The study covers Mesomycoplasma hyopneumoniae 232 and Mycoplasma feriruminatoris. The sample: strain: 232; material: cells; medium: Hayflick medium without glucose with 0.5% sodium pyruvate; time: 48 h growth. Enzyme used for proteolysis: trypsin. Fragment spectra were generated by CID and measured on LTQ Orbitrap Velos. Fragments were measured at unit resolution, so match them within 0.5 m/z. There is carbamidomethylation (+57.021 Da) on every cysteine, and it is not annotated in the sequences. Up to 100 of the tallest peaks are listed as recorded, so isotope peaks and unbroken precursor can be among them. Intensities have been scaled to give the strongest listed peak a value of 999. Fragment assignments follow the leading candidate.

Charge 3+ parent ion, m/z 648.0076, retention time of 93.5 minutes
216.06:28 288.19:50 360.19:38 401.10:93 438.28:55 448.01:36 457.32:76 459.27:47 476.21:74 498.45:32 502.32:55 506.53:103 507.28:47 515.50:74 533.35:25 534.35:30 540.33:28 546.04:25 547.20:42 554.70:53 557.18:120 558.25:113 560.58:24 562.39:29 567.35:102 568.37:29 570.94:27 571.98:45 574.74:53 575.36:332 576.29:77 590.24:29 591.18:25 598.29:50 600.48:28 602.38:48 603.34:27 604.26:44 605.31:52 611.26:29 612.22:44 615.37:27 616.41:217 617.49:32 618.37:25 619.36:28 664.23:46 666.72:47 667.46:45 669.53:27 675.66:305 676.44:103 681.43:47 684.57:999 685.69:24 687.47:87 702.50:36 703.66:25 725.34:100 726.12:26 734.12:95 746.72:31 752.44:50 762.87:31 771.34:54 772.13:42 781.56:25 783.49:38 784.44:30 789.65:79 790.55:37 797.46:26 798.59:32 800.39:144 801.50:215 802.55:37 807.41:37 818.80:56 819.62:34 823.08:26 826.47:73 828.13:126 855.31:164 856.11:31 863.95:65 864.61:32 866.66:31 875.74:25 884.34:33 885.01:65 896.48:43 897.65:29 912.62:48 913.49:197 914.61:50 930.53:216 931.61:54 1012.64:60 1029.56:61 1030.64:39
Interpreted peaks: y2 (288.19), y4 (502.32), y5 (616.41), y6 (687.47), y7 (801.50), y8 (930.53), y9 (1029.56), y12²⁺ (684.57), y13²⁺ (734.12), b2 (216.06), b4 (476.21), b5 (575.36), b7 (800.39), b8 (913.49), b15²⁺ (828.13), y12-H2O²⁺ (675.66), b5-H2O (557.18), y9-H2O²⁺ or b9²⁺ (506.53), b5+i (576.29), y5+i (617.49), y7+i (802.55), b8+i (914.61), y8+i (931.61), y9+i (1030.64)
Top candidate: TNMEVPQLVENANTLLR - almost certain
Formula: C82H140N24O28S | Theoretical neutral mass: 1940.9990 Da | Bonds covered: 11 of 16 | From protein: Large ribosomal subunit protein uL1 (rplA, Q600J7) | Location: 180-196 | Protein's organism: Mesomycoplasma hyopneumoniae | Order not shown by the fragments: T1-N2, M3-E4, P6-Q7, T14-L15, L16-R17